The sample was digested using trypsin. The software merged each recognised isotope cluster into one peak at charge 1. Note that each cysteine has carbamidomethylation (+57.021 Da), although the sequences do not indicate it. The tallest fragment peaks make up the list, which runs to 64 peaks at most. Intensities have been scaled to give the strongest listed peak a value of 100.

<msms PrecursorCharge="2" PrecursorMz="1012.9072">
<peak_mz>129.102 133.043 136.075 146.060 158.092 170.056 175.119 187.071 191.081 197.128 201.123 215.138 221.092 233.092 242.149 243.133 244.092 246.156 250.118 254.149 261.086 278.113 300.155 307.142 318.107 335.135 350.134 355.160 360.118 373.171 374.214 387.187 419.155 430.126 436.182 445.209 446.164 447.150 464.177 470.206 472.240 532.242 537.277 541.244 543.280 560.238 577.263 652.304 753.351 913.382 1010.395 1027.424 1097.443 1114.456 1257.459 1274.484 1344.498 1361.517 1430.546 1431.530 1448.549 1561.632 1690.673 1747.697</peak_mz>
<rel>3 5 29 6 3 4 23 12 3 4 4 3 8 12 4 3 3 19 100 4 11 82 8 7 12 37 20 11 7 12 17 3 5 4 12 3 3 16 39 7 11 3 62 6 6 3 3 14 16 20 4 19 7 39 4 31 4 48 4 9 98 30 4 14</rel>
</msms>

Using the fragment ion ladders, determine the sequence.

Precursor m/z = 1012.9072, charge = 2+, neutral mass = 2023.800 Da.

From the C-terminus, the y series, with water plus one proton (19.018) as its origin:
y1 175.119: +156.101 = R
y2 246.156: +71.037 = A
y3 374.214: +128.058 = Q
y4 537.277: +163.063 = Y
y5 652.304: +115.027 = D
y6 753.351: +101.047 = T
y7 913.382: +160.031 = C(+57.02)
y8 1027.424: +114.042 = N
y9 1114.456: +87.032 = S
y10 1274.484: +160.028 = C(+57.02)
y11 1361.517: +87.033 = S
y12 1448.549: +87.032 = S
y13 1561.632: +113.083 = L/I
y14 1690.673: +129.041 = E
y15 1747.697: +57.024 = G
Spacing between the final y ion and MH+: 277.11 = a gap that fits N + Y (order open)

We read the b series from the N-terminus, starting from a proton (1.007):
b2 278.113: +277.106 = a gap that fits N + Y (order open)
b3 335.135: +57.022 = G
b4 464.177: +129.042 = E
b5 577.263: +113.086 = L/I

Putting the steps together: (277.106 Da)GELSSCSNCTDYQAR. This is not a full sequence. I and L are not distinguished.

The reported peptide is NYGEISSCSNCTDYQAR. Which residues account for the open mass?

NY accounts for the 277.106 gap (calc. 277.106).
Total: 2023.800 Da calculated, 2023.800 Da from the precursor.

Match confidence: very strong, 99%
Annotation: a2 = 250.118, y12 = 1448.549, b2 = 278.113, y4 = 537.277, y11 = 1361.517, y9 = 1114.456, b4 = 464.177, b3 = 335.135, y10 = 1274.484, y13 = 1561.632, Imm-Y = 136.075, y1 = 175.119, y7 = 913.382, int(YGE) = 350.134, y2 = 246.156, y8 = 1027.424, y3 = 374.214, y6 = 753.351, b4-NH3 = 447.150, y15 = 1747.697, y5 = 652.304, int(GE) = 187.071, b3-NH3 = 318.107, a4 = 436.182, b2-NH3 = 261.086, y12-NH3 = 1431.530, int(GEI) = 300.155, int(YG) = 221.092, a3 = 307.142, Imm-C(cam) = 133.043, y14 = 1690.673, y11-NH3 = 1344.498, y10-NH3 = 1257.459, y8-NH3 = 1010.395, y12-H2O = 1430.546, int(IS) = 201.123, int(GEIS) = 387.187, b5 = 577.263, b4-H2O = 446.164, y1-NH3 = 158.092, b5-NH3 = 560.238, int(EI) = 243.133, int(EI-CO) = 215.138